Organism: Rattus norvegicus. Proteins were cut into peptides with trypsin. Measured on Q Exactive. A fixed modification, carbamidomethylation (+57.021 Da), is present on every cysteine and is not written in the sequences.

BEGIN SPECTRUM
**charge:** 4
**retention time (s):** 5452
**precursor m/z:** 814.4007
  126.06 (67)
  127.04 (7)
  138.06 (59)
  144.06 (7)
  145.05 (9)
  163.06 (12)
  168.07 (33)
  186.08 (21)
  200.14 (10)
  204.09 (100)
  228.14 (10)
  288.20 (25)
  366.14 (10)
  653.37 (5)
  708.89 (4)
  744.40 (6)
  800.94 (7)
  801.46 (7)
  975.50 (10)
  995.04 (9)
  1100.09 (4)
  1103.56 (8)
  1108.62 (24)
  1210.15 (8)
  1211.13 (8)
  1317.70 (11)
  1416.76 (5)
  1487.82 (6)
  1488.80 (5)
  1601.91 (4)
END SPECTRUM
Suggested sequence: NLSTSIIAVTIQGGAHHLDLR plus an N-glycan near 1038 Da; its composition is open
Assignment confidence: probable
Precursor neutral mass: 3253.574 Da
Peak annotations:
204.09: oxonium HexNAc
138.06: oxonium HexNAc fragment
168.07: oxonium HexNAc-2H2O
288.20: y2
1108.62: Y0++
186.08: oxonium HexNAc-H2O
1317.70: y12
228.14: b2
366.14: oxonium HexHexNAc
975.50: y9
200.14: a2
995.04: y19++
1103.56: y10
1210.15: Y1++
800.94: y15++
144.06: oxonium HexNAc fragment
1487.82: y14
744.40: y14++
1416.76: y13
653.37: y5
708.89: y13++